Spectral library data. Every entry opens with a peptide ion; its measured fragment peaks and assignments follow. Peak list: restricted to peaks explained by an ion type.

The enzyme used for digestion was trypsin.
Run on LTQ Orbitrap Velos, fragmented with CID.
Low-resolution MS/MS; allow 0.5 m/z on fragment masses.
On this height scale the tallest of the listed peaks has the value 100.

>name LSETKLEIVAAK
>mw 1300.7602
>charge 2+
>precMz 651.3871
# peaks
(1156.71,4.9) <b11 13C>
(1155.66,9.0) <b11>
(1101.75,6.0) <y10>
(1084.66,10.9) <b10>
(1014.65,4.5) <b9 13C>
(1013.61,10.2) <b9>
(973.64,10.2) <y9 13C>
(972.63,26.3) <y9>
(914.55,9.2) <b8>
(872.61,6.0) <y8 13C>
(871.57,17.4) <y8>
(802.45,3.9) <b7 13C>
(801.48,10.1) <b7>
(743.52,47.1) <y7>
(725.49,4.6) <y7-H2O>
(672.45,6.3) <b6>
(642.48,100.0) <precursor-H2O²⁺>
(631.44,4.2) <y6 13C>
(630.44,18.8) <y6>
(595.01,44.4) <y11²⁺>
(559.35,4.3) <b5>
(551.51,12.9) <y10²⁺>
(542.49,28.0) <y10-H2O²⁺ or b5-NH3>
(541.36,4.2) <b5-H2O>
(501.36,9.8) <y5>
(431.21,5.2) <b4>
(388.21,6.4) <y4>
(312.14,3.8) <b3-H2O>
(289.17,6.1) <y3>
(218.09,3.8) <y2>
How sure: 99%

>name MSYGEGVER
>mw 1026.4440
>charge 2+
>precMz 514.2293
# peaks
(897.55,14.5) <y8 13C>
(896.55,45.7) <y8>
(810.51,28.9) <y7 13C>
(809.50,100.0) <y7>
(724.41,5.2) <b7>
(647.42,15.2) <y6 13C>
(646.42,81.6) <y6>
(589.35,18.8) <y5>
(568.24,9.9) <b5>
(505.46,92.0) <precursor-H2O²⁺>
(461.38,6.2) <y4 13C>
(460.35,33.3) <y4>
(439.24,7.0) <b4>
(405.31,42.6) <y7²⁺>
(386.24,21.6) <y3-NH3>
(385.32,5.0) <y3-H2O>
(382.21,7.2) <b3>
(364.15,24.0) <b3-H2O>
(304.27,7.5) <y2>
(219.07,17.0) <b2>
(191.05,8.6) <a2>
(175.15,5.3) <y1>
How sure: 99%

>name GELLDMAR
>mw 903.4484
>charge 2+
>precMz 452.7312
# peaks
(730.40,7.4) <b7>
(718.46,83.3) <y6>
(659.35,10.5) <b6>
(605.36,100.0) <y5>
(528.31,11.0) <b5>
(510.29,14.4) <b5-H2O>
(492.28,99.7) <y4>
(443.78,61.8) <precursor-H2O²⁺>
(424.27,6.7) <y7²⁺>
(413.24,46.3) <b4>
(395.21,5.1) <b4-H2O>
(377.25,15.4) <y3>
(359.75,44.1) <y6²⁺>
(300.12,39.4) <b3>
(246.11,7.9) <y2>
(187.15,19.6) <b2>
(175.14,7.4) <y1>
(159.06,5.6) <a2>
How sure: 99%